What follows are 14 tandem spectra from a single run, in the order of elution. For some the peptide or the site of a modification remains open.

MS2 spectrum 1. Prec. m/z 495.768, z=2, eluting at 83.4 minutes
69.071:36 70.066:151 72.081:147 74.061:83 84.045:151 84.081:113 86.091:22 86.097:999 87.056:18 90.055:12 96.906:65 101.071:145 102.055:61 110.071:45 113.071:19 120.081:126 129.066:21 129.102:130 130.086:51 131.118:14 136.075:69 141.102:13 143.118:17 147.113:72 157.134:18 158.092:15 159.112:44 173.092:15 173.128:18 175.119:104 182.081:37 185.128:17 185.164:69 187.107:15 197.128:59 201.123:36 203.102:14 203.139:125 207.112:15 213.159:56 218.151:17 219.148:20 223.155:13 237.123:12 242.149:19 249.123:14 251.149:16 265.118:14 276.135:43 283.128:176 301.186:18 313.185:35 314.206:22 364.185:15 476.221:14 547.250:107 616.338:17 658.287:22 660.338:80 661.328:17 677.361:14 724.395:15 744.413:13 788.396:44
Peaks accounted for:
- y1 +A, 90.055
- y2 +I, 203.139
- b2 +M[+15.9949]K, 276.135
- b4 +EA, 476.221
- b5 +A, 547.250
- b6 +L, 660.338
- b7 +Q, 788.396
- y2-H2O, 185.128
- y3-H2O, 313.185
- b7-CH4SO, 724.395
- immonium E-H2O, 84.045
- immonium K-NH3, 84.081
- immonium L/I, 86.097
- immonium Q, 101.071
- immonium E, 102.055
Hits: {"M[+15.9949]KEAALQIA": 0.80, "none of these": 0.20}

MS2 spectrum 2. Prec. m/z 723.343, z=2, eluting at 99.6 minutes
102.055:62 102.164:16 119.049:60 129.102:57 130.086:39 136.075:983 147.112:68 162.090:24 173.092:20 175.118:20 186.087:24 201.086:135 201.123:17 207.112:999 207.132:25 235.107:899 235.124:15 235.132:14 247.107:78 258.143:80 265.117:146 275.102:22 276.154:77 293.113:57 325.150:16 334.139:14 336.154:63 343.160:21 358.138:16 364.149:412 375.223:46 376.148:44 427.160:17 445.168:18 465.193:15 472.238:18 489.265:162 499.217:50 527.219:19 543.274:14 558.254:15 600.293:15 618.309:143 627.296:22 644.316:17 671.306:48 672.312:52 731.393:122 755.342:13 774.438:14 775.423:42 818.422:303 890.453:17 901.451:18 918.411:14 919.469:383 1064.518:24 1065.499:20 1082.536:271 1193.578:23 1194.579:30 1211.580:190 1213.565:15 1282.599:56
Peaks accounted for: nothing assigned
Hits: unknown

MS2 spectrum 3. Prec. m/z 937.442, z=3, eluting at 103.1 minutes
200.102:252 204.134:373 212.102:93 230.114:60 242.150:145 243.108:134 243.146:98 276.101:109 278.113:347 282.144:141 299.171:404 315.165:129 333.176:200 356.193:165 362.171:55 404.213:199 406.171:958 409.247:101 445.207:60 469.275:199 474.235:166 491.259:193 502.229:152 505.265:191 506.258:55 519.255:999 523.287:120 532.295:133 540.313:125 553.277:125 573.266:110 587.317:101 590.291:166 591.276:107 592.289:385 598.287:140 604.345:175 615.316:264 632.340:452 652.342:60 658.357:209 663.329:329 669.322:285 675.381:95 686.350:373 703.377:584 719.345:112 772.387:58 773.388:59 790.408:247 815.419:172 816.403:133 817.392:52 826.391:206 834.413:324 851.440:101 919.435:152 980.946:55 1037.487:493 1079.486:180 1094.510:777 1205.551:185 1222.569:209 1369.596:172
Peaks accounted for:
- y2 +GK, 204.134
- y3 +E, 333.176
- y4 +A, 404.213
- y5 +T, 505.265
- y6 +S, 592.289
- y7 +A, 663.329
- y8 +Y, 826.391
- y10 +PN, 1037.487
- y11 +G, 1094.510
- y12 +Q, 1222.569
- y13 +M[+15.9949], 1369.596
- b2 +QA, 200.102
- b3 +V, 299.171
- b7, 851.440
- y3-H2O, 315.165
- y12-NH3, 1205.551
- b3-NH3, 282.144
- b4-NH3, 445.207
- b7-NH3, 834.413
- b10-NH3(2+), 598.287
- internal-PN, 212.102
- internal-TQ, 230.114
- internal-NK, 243.146
- internal-QM[+15.9949], 276.101
- internal-YN, 278.113
- internal-PYT, 362.171
- internal-YNKF, 553.277
- internal-PYTTQ, 591.276
Hits: {"QAVYNKFPYTTQM[+15.9949]QGPNYASTAEGK": 0.99}

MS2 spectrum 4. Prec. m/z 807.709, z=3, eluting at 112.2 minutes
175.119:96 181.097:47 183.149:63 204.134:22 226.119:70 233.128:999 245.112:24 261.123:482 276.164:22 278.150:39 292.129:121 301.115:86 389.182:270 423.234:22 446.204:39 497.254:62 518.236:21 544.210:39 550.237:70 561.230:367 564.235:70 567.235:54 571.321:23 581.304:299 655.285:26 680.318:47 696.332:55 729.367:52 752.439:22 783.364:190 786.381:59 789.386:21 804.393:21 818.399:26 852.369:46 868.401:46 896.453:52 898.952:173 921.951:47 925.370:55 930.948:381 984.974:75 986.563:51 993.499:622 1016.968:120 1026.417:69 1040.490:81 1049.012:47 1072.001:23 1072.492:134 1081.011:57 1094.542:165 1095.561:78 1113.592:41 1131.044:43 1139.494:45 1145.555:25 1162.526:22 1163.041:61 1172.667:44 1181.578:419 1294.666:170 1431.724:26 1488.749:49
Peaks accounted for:
- y1 +R, 175.119
- y2 +T, 276.164
- y3 +F, 423.234
- y5 +SA, 581.304
- y6 +D, 696.332
- y7 +S, 783.364
- y8 +I, 896.453
- y9 +P, 993.499
- y9(2+), 497.254
- y10 +T, 1094.542
- y11 +S, 1181.578
- y12 +L, 1294.666
- y13 +H, 1431.724
- y14 +G, 1488.749
- y15(2+) +M[+15.9949], 818.399
- y17(2+) +PQ, 930.948
- y19(2+) +GD, 1016.968
- y20(2+) +Q, 1081.011
- y21(2+) +Y, 1162.526
- b2 +PY, 261.123
- b3 +Q, 389.182
- b4 +G, 446.204
- b5 +D, 561.230
- b10(2+), 564.235
- y17-CH4SO(2+), 898.952
- y17-H2O(2+), 921.951
- y19-CH4SO(2+), 984.974
- y20-H2O(2+), 1072.001
- y20-NH3(2+), 1072.492
- b5-NH3, 544.210
- b12-H2O(2+), 655.285
- a2, 233.128
- prec-CH4SO(3+), 786.381
- internal-PQ, 226.119
- internal-YQ, 292.129
- internal-QGD, 301.115
- internal-PQM[+15.9949]GH, 567.235
- internal-PQM[+15.9949]GHL, 680.318
Hits: {"PYQGDPQM[+15.9949]GHLSTPISDSAFTR": 0.99}

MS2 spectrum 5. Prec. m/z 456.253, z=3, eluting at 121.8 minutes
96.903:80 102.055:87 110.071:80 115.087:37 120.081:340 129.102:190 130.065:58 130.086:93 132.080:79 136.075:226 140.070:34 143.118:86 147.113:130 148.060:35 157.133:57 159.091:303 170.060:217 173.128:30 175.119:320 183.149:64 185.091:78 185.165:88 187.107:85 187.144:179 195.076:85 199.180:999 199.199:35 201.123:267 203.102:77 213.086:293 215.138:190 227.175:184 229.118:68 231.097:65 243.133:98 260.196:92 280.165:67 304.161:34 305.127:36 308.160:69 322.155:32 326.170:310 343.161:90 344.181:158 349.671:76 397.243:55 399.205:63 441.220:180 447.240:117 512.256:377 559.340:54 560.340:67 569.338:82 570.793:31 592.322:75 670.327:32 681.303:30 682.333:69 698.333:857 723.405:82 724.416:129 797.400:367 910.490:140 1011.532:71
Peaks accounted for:
- y1 +R, 175.119
- y2 +E, 304.161
- y3 +H, 441.220
- y4 +A, 512.256
- y5 +W, 698.333
- y5(2+), 349.671
- y6 +V, 797.400
- y6(2+), 399.205
- y7 +L, 910.490
- y8 +T, 1011.532
- y9(2+) +E, 570.793
- b2 +LI, 227.175
- y5-NH3, 681.303
- a2, 199.180
- internal-TL-CO, 187.144
- internal-ET-CO, 203.102
- internal-ET-H2O, 213.086
- internal-TL, 215.138
- internal-ET, 231.097
- internal-IE, 243.133
- internal-IET-H2O, 326.170
- internal-IET, 344.181
- immonium E, 102.055
- immonium H, 110.071
- immonium W, 159.091
Hits: {"LIETLVWAHER": 0.50, "LIETIVWAHER": 0.50}
The I/L forms fit the peaks equally well.

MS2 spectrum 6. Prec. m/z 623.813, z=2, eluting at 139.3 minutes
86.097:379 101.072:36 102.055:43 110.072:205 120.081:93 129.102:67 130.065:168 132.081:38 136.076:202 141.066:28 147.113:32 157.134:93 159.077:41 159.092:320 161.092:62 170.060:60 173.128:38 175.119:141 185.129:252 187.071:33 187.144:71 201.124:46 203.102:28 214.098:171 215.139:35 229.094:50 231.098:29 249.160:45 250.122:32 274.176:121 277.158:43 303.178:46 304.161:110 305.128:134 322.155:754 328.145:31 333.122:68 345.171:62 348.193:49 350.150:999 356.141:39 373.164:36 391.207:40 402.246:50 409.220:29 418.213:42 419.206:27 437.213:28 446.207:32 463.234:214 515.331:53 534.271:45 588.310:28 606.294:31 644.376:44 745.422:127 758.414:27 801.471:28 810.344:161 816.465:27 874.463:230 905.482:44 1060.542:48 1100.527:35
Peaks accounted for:
- y1 +R, 175.119
- y2 +Q, 303.178
- y3 +V, 402.246
- y4 +L, 515.331
- y5 +E, 644.376
- y6 +T, 745.422
- y7 +E, 874.463
- y8 +W, 1060.542
- b2 +WW, 373.164
- a2, 345.171
- immonium L/I, 86.097
- immonium Q, 101.072
- immonium E, 102.055
- immonium W, 159.092
Hits: {"WWETELVQR": 0.99}

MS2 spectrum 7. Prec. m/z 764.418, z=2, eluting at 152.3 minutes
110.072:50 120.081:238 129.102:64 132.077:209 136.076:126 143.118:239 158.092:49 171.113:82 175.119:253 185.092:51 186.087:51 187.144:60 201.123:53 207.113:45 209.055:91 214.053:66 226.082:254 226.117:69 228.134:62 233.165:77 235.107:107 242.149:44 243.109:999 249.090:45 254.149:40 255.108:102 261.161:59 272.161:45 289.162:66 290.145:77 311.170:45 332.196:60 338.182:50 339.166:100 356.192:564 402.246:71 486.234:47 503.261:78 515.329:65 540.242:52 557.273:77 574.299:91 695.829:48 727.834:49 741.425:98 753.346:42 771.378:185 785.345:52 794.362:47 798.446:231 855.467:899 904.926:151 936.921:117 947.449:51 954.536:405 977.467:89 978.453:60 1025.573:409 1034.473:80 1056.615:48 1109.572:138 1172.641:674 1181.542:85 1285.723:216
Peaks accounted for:
- y1 +R, 175.119
- y2 +N, 289.162
- y3 +L, 402.246
- y4 +I, 515.329
- y6 +PE, 741.425
- y7 +G, 798.446
- y8 +G, 855.467
- y9 +V, 954.536
- y10 +A, 1025.573
- y11 +F, 1172.641
- y12 +I, 1285.723
- b2 +NQ, 243.109
- b3 +I, 356.192
- b4 +F, 503.261
- b5 +A, 574.299
- y1-NH3, 158.092
- b2-NH3, 226.082
- b3-H2O, 338.182
- b3-NH3, 339.166
- b4-NH3, 486.234
- b5-NH3, 557.273
- internal-AV-CO, 143.118
- internal-AV, 171.113
- internal-LN, 228.134
- internal-IF-CO, 233.165
- internal-QI, 242.149
- internal-IF, 261.161
- internal-VGGP, 311.170
- internal-IFA, 332.196
- immonium F, 120.081
Hits: {"NQIFAVGGPEILNR": 0.99}

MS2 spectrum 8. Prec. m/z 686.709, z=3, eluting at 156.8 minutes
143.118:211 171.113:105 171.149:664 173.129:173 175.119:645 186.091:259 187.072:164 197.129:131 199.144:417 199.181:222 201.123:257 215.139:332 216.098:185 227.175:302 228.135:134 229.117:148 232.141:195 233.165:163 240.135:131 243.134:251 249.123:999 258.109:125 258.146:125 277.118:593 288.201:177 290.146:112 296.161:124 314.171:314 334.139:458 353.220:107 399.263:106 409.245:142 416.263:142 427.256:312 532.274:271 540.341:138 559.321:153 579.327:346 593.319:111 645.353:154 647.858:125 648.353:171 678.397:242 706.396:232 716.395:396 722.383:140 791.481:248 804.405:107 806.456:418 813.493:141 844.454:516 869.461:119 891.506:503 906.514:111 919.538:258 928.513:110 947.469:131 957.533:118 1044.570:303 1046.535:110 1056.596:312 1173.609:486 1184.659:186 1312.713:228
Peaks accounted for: nothing assigned
Hits: no peptide assigned

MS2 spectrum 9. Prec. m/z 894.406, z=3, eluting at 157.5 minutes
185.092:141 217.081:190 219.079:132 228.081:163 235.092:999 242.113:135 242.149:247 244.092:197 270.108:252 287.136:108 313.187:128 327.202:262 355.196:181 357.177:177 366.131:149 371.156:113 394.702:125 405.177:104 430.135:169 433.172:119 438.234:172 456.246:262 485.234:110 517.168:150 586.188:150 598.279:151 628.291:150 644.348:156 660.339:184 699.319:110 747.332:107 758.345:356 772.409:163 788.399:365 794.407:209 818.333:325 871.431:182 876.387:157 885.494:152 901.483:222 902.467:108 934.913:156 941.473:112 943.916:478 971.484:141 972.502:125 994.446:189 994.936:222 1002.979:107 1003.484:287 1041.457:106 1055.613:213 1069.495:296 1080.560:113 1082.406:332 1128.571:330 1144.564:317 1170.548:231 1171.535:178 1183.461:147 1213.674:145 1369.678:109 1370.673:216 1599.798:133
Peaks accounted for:
- y2 +SE, 235.092
- y3 +M, 366.131
- y10, 1082.406
- y11 +T, 1183.461
- b3 +M[+15.9949]KE, 405.177
- b6 +AAL, 660.339
- b7 +Q, 788.399
- b7(2+), 394.702
- b8 +I, 901.483
- b9 +A, 972.502
- b11 +GD, 1144.564
- b16, 1599.798
- y2-H2O, 217.081
- b11-CH4SO, 1080.560
- internal-PSG, 242.113
- internal-IAG, 242.149
- internal-AGD, 244.092
- internal-GDP, 270.108
- internal-ALQ, 313.187
- internal-PSGI, 355.196
- internal-IAGD, 357.177
- internal-TPGD, 371.156
- internal-PGDC[+57.0215], 430.135
- internal-PSGIT, 456.246
- internal-PGDC[+57.0215]S, 517.168
Hits: {"M[+15.9949]KEAALQIAGDPSGITPGDC[+57.0215]SSLMSE": 0.90}

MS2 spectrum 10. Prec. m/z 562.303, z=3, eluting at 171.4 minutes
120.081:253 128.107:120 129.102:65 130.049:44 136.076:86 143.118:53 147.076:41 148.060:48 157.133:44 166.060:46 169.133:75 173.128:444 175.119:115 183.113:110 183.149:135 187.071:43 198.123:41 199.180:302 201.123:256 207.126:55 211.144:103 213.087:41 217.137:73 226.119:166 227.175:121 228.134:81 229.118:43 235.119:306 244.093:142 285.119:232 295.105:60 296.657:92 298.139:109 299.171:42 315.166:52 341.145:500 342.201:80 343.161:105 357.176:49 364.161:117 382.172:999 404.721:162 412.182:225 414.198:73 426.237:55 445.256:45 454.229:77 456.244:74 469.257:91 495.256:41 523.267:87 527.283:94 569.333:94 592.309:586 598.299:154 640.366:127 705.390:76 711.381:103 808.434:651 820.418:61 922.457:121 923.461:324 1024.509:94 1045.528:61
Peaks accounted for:
- y1 +E, 148.060
- y2 +H, 285.119
- y3 +P, 382.172
- y4 +L, 495.256
- y5 +P, 592.309
- y5(2+), 296.657
- y6 +I, 705.390
- y7 +D, 820.418
- y9 +PQ, 1045.528
- y9(2+), 523.267
- b2 +LL, 227.175
- b3 +D, 342.201
- b6 +AGV, 569.333
- b7 +A, 640.366
- y1-H2O, 130.049
- y3-H2O, 364.161
- a2, 199.180
- internal-AGV, 228.134
- internal-DAG, 244.093
- internal-AGVA, 299.171
- internal-PQD, 341.145
- internal-DAGV, 343.161
- internal-QDI, 357.176
- internal-APQD, 412.182
- internal-PLPH, 445.256
- internal-PQDI, 454.229
Hits: {"LLDAGVAPQDIPLPHE": 0.99}

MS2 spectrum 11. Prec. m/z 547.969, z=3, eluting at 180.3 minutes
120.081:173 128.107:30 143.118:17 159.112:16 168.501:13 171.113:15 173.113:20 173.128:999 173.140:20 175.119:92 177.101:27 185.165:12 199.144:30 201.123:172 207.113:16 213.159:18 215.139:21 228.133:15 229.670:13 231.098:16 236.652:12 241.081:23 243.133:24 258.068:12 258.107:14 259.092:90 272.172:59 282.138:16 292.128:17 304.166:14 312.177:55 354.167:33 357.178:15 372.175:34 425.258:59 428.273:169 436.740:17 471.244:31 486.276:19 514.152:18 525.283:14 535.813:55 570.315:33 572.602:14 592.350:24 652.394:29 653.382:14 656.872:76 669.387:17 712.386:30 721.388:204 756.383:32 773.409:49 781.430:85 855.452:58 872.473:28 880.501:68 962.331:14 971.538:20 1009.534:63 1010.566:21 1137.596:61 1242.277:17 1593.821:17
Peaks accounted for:
- y1 +R, 175.119
- y2 +H, 312.177
- y3 +L, 425.258
- y5 +NL, 652.394
- y6 +E, 781.430
- y7 +V, 880.501
- y8 +E, 1009.534
- y9 +Q, 1137.596
- b2 +IG, 171.113
- b5-H2O, 486.276
- a2, 143.118
- internal-GFS, 292.128
- internal-VQE, 357.178
- immonium F, 120.081
Hits: {"IGFSVQEVENLLHR isolated at M+1": 0.90}

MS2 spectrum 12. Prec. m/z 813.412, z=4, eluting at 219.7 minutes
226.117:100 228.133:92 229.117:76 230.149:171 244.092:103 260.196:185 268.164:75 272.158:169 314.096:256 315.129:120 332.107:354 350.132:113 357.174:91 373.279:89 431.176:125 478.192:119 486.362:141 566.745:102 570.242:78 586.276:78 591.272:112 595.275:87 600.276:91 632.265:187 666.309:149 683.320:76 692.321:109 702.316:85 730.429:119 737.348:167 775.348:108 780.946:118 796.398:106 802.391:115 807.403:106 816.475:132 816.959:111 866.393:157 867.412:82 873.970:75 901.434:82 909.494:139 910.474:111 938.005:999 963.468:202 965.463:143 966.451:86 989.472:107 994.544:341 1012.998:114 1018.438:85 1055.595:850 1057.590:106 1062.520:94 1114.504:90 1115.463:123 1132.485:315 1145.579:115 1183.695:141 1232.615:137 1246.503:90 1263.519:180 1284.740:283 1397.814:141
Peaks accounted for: nothing assigned
Hits: not identified

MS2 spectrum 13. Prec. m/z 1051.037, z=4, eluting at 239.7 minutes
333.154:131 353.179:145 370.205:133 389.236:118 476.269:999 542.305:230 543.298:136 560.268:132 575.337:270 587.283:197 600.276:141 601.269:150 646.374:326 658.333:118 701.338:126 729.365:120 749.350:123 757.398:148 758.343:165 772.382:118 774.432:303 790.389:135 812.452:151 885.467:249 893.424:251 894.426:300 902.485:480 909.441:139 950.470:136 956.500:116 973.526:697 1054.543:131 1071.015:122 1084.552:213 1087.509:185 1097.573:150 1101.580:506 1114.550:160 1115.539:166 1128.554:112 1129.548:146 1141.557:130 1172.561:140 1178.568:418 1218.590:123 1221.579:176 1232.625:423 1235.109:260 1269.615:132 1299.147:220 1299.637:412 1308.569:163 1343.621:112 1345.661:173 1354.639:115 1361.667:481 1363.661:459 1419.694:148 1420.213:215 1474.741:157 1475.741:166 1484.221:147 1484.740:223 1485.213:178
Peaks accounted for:
- y3 +ELK, 389.236
- y4 +S, 476.269
- y5 +V, 575.337
- y6 +A, 646.374
- y7 +Q, 774.432
- y8 +Q, 902.485
- y9 +A, 973.526
- y10 +Q, 1101.580
- y11 +M, 1232.625
- y12 +E, 1361.667
- y13 +L, 1474.741
- b9, 1141.557
- b10 +Q, 1269.615
- b17(2+), 1071.015
- b18(2+) +S, 1114.550
- b19(2+) +Q, 1178.568
- b20(2+) +L, 1235.109
- b21(2+) +Q, 1299.147
- b23(2+) +QL, 1419.694
- b24(2+) +E, 1484.221
- y7-NH3, 757.398
- y8-NH3, 885.467
- y9-NH3, 956.500
- y10-NH3, 1084.552
- y13-NH3(2+), 729.365
- b22-NH3(2+), 1354.639
- internal-QQL, 370.205
- y13 isotope, 1475.741
Hits: {"WKEEAQQQLQLQMDRLDSQLQQLEMQAQQAVSELK isolated at M+2": 0.60, "WKEEAQQQLQLQMDRLDSQLQ[+0.9840]QLEMQAQQAVSELK isolated at M+1": 0.20, "WKEEAQQQLQLQMDRLDSQLQQ[+0.9840]LEMQAQQAVSELK isolated at M+1": 0.10}
A deamidated peptide is hard to tell from a heavier isotope of the unmodified one.

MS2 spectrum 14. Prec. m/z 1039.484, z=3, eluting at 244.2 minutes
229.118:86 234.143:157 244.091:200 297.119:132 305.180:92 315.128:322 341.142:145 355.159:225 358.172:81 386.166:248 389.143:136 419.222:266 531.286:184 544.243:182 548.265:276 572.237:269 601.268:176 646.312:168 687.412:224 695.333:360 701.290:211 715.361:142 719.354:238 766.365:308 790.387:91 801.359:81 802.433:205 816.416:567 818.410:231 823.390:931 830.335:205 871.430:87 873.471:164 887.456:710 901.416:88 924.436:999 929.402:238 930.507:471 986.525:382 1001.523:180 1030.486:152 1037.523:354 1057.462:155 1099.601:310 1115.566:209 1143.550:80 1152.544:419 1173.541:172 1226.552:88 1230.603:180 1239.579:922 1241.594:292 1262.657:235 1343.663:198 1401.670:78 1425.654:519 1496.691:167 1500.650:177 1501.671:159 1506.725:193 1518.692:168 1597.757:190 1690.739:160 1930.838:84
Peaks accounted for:
- y2 +SK, 234.143
- y3 +A, 305.180
- y4 +N, 419.222
- y5 +E, 548.265
- y6 +F, 695.333
- y7 +A, 766.365
- y8 +G, 823.390
- y9 +T, 924.436
- y10 +L, 1037.523
- y11 +D, 1152.544
- y12 +S, 1239.579
- y13 +W, 1425.654
- y14 +A, 1496.691
- b15-H2O(2+), 801.359
- internal-ENA-H2O, 297.119
- internal-ENA, 315.128
- internal-WSD, 389.143
Hits: {"AGTDAWEEVQKGFEAAWSDLTGAFENASK isolated at M+1": 0.90}

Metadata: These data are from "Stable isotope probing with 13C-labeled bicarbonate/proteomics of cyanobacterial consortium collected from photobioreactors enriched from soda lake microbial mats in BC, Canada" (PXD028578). Organism: Phormidium sp. OSCR. Sample details: material: cell pellet; treatment: 13C-bicarbonate (2% 13C); setting: stirred photobioreactor, 16:8 h light:dark. The sample was digested using trypsin. Instrument and fragmentation method: Q Exactive, HCD.